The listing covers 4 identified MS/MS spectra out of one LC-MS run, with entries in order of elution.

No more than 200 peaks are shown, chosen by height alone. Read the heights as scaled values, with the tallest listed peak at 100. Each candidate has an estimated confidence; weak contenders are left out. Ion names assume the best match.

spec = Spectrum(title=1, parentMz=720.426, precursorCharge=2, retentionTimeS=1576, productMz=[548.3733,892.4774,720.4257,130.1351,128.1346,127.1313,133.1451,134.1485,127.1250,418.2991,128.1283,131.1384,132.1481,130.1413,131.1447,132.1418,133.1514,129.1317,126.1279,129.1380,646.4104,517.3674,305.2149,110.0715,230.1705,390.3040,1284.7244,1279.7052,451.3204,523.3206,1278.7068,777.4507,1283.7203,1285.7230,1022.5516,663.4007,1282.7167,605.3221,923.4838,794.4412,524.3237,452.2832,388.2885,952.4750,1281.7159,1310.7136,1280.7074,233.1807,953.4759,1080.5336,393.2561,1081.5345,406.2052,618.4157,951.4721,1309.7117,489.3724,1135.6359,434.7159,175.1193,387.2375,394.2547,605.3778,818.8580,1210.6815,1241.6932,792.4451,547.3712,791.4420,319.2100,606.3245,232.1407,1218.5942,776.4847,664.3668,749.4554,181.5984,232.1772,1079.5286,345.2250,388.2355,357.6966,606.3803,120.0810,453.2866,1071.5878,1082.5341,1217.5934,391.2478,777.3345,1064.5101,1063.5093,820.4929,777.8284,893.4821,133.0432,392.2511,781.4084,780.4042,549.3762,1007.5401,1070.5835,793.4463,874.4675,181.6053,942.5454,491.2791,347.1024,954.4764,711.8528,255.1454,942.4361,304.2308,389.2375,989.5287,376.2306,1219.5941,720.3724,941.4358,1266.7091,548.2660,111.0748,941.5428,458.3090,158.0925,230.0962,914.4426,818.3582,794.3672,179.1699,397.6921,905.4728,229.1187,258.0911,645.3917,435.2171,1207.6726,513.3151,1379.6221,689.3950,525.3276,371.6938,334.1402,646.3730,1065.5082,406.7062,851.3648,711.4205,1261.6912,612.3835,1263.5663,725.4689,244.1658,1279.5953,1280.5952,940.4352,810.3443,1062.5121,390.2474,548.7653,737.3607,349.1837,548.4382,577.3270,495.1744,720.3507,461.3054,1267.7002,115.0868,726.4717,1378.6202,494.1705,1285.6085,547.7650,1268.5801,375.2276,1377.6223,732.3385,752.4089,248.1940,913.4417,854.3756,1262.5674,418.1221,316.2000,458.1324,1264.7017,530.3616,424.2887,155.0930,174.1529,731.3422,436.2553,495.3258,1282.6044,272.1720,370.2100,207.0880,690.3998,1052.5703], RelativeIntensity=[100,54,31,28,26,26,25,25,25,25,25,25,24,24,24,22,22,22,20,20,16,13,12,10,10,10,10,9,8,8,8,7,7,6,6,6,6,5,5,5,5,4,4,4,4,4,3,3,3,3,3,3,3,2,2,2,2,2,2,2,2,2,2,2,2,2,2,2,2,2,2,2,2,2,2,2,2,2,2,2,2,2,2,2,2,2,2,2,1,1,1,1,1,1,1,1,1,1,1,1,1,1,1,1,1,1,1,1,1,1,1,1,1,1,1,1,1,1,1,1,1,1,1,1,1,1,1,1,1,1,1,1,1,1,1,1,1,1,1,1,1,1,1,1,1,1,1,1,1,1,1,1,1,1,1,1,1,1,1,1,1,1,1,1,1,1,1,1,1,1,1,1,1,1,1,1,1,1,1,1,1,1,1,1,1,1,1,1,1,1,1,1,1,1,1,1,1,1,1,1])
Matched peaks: [(451.3204, "y1"), (548.3733, "y2"), (663.4007, "y3"), (794.4412, "y4"), (923.4838, "y5"), (1022.5516, "y6"), (418.2991, "b1"), (517.3674, "b2"), (646.4104, "b3"), (777.4507, "b4"), (892.4774, "b5"), (989.5287, "b6"), (530.3616, "y2-H2O"), (645.3917, "y3-H2O"), (646.3730, "y3-NH3"), (905.4728, "y5-H2O"), (874.4675, "b5-H2O"), (390.3040, "a1"), (489.3724, "a2"), (618.4157, "a3"), (749.4554, "a4"), (711.4205, "p-H2O++"), (720.4257, "p++"), (229.1187, "internal VE"), (305.2149, "whole tag"), (126.1279, "reporter ion"), (127.1250, "reporter ion"), (127.1313, "reporter ion"), (128.1283, "reporter ion"), (128.1346, "reporter ion"), (129.1317, "reporter ion"), (129.1380, "reporter ion"), (130.1351, "reporter ion"), (130.1413, "reporter ion"), (131.1384, "reporter ion"), (131.1447, "reporter ion"), (132.1418, "reporter ion"), (132.1481, "reporter ion"), (133.1451, "reporter ion"), (133.1514, "reporter ion"), (134.1485, "reporter ion"), (549.3762, "y2 isotope"), (893.4821, "b5 isotope")]
Sequence: [+304.2071]-LVEMDPK[+304.2071] - 0.99
Protein match: Kelch domain-containing protein 4 (Klhdc4, Q921I2); Precursor neutral mass: 1438.837 Da; Order not shown by the fragments: none

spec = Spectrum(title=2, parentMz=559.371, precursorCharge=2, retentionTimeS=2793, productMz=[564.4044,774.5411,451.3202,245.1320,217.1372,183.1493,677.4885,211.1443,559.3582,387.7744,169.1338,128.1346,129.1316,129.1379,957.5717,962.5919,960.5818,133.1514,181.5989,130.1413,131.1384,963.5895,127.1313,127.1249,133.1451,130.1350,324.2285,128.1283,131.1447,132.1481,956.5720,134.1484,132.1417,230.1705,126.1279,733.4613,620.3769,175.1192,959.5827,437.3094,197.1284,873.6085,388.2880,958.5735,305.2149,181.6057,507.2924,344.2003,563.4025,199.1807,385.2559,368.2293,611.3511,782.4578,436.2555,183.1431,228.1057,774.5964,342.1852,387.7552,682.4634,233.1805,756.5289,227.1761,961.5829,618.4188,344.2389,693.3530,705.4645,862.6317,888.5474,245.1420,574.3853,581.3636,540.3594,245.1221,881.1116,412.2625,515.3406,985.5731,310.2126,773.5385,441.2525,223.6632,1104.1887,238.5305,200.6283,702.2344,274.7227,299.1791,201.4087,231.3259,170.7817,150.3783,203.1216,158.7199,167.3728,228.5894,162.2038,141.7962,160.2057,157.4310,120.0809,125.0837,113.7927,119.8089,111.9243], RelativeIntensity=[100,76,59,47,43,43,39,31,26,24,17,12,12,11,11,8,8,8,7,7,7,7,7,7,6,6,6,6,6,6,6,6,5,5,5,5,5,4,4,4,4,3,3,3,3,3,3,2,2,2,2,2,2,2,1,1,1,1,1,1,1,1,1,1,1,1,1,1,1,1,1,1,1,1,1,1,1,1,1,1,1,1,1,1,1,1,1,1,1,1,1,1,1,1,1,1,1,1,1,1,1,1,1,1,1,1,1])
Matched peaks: [(451.3202, "y1"), (564.4044, "y2"), (677.4885, "y3"), (774.5411, "y4"), (387.7744, "y4++"), (873.6085, "y5"), (437.3094, "y5++"), (245.1320, "b2"), (344.2003, "b3"), (441.2525, "b4"), (756.5289, "y4-H2O"), (217.1372, "a2"), (169.1338, "internal VP-CO"), (183.1493, "internal PL-CO"), (197.1284, "internal VP"), (199.1807, "internal LL-CO"), (211.1443, "internal PL"), (227.1761, "internal LL"), (310.2126, "internal VPL"), (324.2285, "internal PLL"), (305.2149, "whole tag"), (126.1279, "reporter ion"), (127.1249, "reporter ion"), (127.1313, "reporter ion"), (128.1283, "reporter ion"), (128.1346, "reporter ion"), (129.1316, "reporter ion"), (129.1379, "reporter ion"), (130.1350, "reporter ion"), (130.1413, "reporter ion"), (131.1384, "reporter ion"), (131.1447, "reporter ion"), (132.1417, "reporter ion"), (132.1481, "reporter ion"), (133.1451, "reporter ion"), (133.1514, "reporter ion"), (134.1484, "reporter ion")]
Sequence: LMVPLLK[+304.2071] - 0.95
Protein match: Importin-5 (Ipo5, Q8BKC5); Precursor neutral mass: 1116.727 Da; Order not shown by the fragments: L1-M2

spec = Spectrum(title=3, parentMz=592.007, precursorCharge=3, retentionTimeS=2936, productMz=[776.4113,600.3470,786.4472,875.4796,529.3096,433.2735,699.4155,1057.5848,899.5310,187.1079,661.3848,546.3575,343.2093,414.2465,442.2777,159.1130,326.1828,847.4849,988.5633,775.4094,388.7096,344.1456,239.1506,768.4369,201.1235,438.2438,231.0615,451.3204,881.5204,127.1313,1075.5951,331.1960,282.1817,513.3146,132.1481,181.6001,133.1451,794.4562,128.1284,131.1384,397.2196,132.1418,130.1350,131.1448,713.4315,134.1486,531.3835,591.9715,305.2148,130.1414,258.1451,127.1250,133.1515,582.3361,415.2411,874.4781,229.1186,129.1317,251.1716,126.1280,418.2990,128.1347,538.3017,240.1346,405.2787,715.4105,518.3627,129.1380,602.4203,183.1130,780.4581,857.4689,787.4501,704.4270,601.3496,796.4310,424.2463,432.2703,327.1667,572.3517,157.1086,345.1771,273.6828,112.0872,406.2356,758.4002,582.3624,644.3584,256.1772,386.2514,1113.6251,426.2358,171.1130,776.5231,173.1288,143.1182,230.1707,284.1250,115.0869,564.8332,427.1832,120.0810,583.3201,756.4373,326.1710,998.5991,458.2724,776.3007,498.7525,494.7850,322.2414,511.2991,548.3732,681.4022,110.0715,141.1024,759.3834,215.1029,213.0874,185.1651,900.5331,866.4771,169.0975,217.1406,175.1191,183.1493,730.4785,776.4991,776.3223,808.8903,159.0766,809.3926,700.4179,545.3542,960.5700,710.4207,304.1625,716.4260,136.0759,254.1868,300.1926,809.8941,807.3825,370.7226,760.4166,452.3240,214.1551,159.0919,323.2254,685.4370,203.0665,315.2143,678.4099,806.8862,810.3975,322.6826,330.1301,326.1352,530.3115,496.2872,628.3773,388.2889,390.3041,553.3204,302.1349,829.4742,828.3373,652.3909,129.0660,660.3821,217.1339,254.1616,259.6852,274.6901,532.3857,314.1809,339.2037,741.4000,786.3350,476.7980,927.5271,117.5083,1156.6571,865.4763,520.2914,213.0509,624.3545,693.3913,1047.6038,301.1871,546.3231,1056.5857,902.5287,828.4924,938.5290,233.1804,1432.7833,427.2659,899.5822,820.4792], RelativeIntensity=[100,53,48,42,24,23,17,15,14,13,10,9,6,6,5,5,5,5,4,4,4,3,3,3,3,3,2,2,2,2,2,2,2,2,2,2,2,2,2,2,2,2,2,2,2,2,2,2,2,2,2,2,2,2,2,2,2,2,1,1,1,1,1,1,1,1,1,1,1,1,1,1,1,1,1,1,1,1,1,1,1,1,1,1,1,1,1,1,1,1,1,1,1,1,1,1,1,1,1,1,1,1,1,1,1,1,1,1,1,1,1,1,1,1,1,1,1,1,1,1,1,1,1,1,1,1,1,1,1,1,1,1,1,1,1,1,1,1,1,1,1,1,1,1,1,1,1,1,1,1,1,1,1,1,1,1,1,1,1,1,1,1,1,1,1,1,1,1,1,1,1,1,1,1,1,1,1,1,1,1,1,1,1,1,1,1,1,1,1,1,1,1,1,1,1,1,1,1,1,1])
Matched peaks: [(187.1079, "y2"), (343.2093, "y3"), (442.2777, "y4"), (529.3096, "y5"), (600.3470, "y6"), (699.4155, "y7"), (786.4472, "y8"), (899.5310, "y9"), (998.5991, "y10"), (1113.6251, "y11"), (433.2735, "b1"), (546.3575, "b2"), (661.3848, "b3"), (776.4113, "b4"), (875.4796, "b5"), (988.5633, "b6"), (1075.5951, "b7"), (794.4562, "b12++"), (169.0975, "y2-H2O"), (326.1828, "y3-NH3"), (511.2991, "y5-H2O"), (582.3361, "y6-H2O"), (583.3201, "y6-NH3"), (681.4022, "y7-H2O"), (768.4369, "y8-H2O"), (881.5204, "y9-H2O"), (644.3584, "b3-NH3"), (758.4002, "b4-H2O"), (759.3834, "b4-NH3"), (857.4689, "b5-H2O"), (1057.5848, "b7-H2O"), (1156.6571, "b8-H2O"), (405.2787, "a1"), (518.3627, "a2"), (847.4849, "a5"), (960.5700, "a6"), (1047.6038, "a7"), (143.1182, "internal VA-CO"), (159.0766, "internal AS"), (171.1130, "internal VA"), (173.1288, "internal LS-CO"), (183.1130, "internal LS-H2O"), (201.1235, "internal LS"), (203.0665, "internal DD-CO"), (215.1029, "internal DV"), (229.1186, "internal ID"), (231.0615, "internal DD"), (240.1346, "internal SVA-H2O"), (254.1616, "internal RP"), (256.1772, "internal VR"), (258.1451, "internal SVA"), (282.1817, "internal VLS-H2O"), (300.1926, "internal VLS"), (330.1301, "internal DDV"), (344.1456, "internal IDD"), (345.1771, "internal SVAS"), (414.2465, "internal ASVR"), (112.0872, "R-NH3 immonium"), (305.2148, "whole tag"), (126.1280, "reporter ion"), (127.1250, "reporter ion"), (127.1313, "reporter ion"), (128.1284, "reporter ion"), (128.1347, "reporter ion"), (129.1317, "reporter ion"), (129.1380, "reporter ion"), (130.1350, "reporter ion"), (130.1414, "reporter ion"), (131.1384, "reporter ion"), (131.1448, "reporter ion"), (132.1418, "reporter ion"), (132.1481, "reporter ion"), (133.1451, "reporter ion"), (133.1515, "reporter ion"), (134.1486, "reporter ion"), (530.3115, "y5 isotope"), (601.3496, "y6 isotope"), (700.4179, "y7 isotope"), (787.4501, "y8 isotope"), (900.5331, "y9 isotope")]
Sequence: [+304.2071]-QIDDVLSVASVRPA - 0.99
Protein match: Aldo-keto reductase family 1 member A1 (Akr1a1, Q9JII6); Precursor neutral mass: 1772.999 Da; Order not shown by the fragments: P13-A14

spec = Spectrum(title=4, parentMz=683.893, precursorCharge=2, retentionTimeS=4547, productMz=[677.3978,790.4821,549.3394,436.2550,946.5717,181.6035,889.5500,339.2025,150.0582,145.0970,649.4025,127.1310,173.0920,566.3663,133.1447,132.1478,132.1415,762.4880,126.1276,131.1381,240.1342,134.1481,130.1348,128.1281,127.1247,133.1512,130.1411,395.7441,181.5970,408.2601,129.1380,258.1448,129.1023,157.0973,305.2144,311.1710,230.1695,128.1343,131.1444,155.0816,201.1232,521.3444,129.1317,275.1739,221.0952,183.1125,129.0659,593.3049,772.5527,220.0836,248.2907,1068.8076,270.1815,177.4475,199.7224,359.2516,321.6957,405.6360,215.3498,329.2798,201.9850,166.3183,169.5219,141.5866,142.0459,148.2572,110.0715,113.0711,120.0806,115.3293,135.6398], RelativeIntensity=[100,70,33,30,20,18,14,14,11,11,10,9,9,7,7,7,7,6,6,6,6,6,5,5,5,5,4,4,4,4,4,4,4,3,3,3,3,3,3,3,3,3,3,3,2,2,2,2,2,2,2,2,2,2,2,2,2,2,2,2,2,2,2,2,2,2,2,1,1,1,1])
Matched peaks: [(150.0582, "y1"), (221.0952, "y2"), (436.2550, "b1"), (549.3394, "b2"), (677.3978, "b3"), (790.4821, "b4"), (889.5500, "b5"), (946.5717, "b6"), (408.2601, "a1"), (521.3444, "a2"), (649.4025, "a3"), (762.4880, "a4"), (129.1023, "internal VG-CO"), (145.0970, "internal TA-CO"), (155.0816, "internal TA-H2O"), (157.0973, "internal VG"), (173.0920, "internal TA"), (183.1125, "internal VT-H2O"), (201.1232, "internal VT"), (240.1342, "internal GVT-H2O"), (258.1448, "internal GVT"), (270.1815, "internal LVG"), (305.2144, "whole tag"), (126.1276, "reporter ion"), (127.1247, "reporter ion"), (127.1310, "reporter ion"), (128.1281, "reporter ion"), (128.1343, "reporter ion"), (129.1317, "reporter ion"), (129.1380, "reporter ion"), (130.1348, "reporter ion"), (130.1411, "reporter ion"), (131.1381, "reporter ion"), (131.1444, "reporter ion"), (132.1415, "reporter ion"), (132.1478, "reporter ion"), (133.1447, "reporter ion"), (133.1512, "reporter ion"), (134.1481, "reporter ion")]
Sequence: [+304.2071]-MLQLVGVTAM - 0.99
Protein match: G2/mitotic-specific cyclin-B1 (Ccnb1, P24860); Precursor neutral mass: 1365.771 Da; Order not shown by the fragments: V7-T8

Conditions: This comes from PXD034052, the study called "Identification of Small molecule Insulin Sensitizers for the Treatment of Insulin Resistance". Sample organism: Mus musculus. Reduction, alkylation, SP3 cleanup, trypsin/Lys-C digestion, TMTpro-16plex labelling, pooling, basic pH reverse-phase fractionation (24 fractions, 12 analysed), stage-tip desalting, LC-MS/MS on Orbitrap Eclipse. Proteins were subjected to digestion with trypsin. The mass spectrometer used was Orbitrap Eclipse, with HCD as the fragmentation method.